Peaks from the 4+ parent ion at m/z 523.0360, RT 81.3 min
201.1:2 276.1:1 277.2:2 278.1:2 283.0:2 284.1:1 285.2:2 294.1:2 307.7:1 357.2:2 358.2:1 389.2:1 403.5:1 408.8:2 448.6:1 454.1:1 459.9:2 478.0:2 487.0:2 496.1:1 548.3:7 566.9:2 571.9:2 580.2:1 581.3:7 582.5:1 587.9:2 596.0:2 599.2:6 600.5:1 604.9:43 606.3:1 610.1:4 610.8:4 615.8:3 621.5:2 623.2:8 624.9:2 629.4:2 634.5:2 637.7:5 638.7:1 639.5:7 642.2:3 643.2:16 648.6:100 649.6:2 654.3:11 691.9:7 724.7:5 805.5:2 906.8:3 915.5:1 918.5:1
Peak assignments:
mz,ion
278.1,y2+
408.8,y7++
643.2,y11++
724.7,y12++
642.2,b6+
459.9,b8++
906.8,b16++
604.9,b16+++
648.6,b17+++
Peptide matches:
  DIRGSLYLKLNPDRVAMQ (confidence 99%)
Modified residues: none
Mass error: -0.0 ppm
Share of listed intensity explained: 60%
Neutral mass: 2088.115 Da
Order not fixed by the main ion series: D1-L6, K9-N11, P12-A16

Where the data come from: The sample analysed here came from Schizosaccharomyces pombe OY26. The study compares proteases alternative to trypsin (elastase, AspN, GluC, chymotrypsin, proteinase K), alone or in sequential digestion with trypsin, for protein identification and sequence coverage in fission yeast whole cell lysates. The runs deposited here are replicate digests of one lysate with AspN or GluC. Recorded for this sample: strain: oy26; material: whole cell lysate; extract: in-gel digest with AspN. The protein sample was treated with Asp-N for digestion. Instrument: LTQ Orbitrap Elite; fragmentation: CID. MS2 resolution: low (0.5 m/z tolerance).